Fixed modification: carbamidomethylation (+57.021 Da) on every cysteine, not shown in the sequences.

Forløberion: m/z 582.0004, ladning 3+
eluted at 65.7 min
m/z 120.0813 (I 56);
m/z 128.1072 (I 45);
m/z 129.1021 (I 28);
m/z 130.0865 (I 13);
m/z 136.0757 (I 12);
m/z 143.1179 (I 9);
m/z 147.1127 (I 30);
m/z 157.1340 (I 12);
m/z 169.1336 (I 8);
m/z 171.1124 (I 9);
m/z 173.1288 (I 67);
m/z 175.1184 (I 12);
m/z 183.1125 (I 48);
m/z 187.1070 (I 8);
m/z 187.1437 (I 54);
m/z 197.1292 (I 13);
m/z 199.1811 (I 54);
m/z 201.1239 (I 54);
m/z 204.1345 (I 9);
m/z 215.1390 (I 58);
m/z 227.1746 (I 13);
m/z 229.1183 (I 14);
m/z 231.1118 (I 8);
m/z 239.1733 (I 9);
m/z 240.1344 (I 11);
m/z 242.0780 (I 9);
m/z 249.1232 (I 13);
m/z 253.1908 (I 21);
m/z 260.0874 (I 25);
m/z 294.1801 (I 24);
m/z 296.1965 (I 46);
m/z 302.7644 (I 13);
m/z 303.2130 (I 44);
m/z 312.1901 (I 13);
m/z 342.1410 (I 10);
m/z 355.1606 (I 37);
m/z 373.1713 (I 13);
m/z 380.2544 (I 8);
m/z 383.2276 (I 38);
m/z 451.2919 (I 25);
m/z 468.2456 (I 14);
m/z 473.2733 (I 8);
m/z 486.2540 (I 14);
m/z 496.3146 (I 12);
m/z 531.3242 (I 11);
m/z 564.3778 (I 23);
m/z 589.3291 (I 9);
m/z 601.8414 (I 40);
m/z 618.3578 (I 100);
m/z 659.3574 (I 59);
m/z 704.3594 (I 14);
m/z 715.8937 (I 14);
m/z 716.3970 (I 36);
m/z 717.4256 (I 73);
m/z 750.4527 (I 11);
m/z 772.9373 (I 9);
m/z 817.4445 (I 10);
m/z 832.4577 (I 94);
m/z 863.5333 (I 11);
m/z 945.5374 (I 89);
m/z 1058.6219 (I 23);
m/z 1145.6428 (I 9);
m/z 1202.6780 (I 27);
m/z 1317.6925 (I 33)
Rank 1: VTLLDGSLLDVSIDRK (99%)
Monoisotopic mass: 1742.9778 Da
Error: +0.9 ppm
Order not fixed by the main ion series: V1-T2, I13-D14
Matched peaks: 618.3578 -> y5 | 832.4577 -> y7 | 945.5374 -> y8 | 717.4256 -> y6 | 173.1288 -> a2 | 659.3574 -> y12 2+ | 215.1390 -> internal TL | 187.1437 -> internal TL-CO | 199.1811 -> internal LL-CO | 201.1239 -> b2 | 183.1125 -> b2-H2O | 296.1965 -> b3-H2O | 303.2130 -> y2 | 601.8414 -> y11 2+ | 1317.6925 -> y12 | 147.1127 -> y1 | 129.1021 -> y1-H2O | 1202.6780 -> y11 | 260.0874 -> internal DGS | 1058.6219 -> y9 | 229.1183 -> internal LD | 715.8937 -> y13 2+ | 197.1292 -> internal TL-H2O | 373.1713 -> internal LDGS | 227.1746 -> internal LL | 130.0865 -> y1-NH3 | 531.3242 -> y4 | 242.0780 -> internal DGS-H2O | 1145.6428 -> y10 | 187.1070 -> internal VS | 473.2733 -> y8 2+

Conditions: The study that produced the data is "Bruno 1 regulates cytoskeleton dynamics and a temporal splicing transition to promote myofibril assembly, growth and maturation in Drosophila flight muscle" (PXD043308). This one is from Drosophila melanogaster. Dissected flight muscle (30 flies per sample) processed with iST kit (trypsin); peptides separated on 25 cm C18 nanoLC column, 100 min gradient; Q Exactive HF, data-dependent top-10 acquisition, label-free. The sample: material: flight muscle. Protease for the digest: trypsin. Measured on Q Exactive HF (HCD).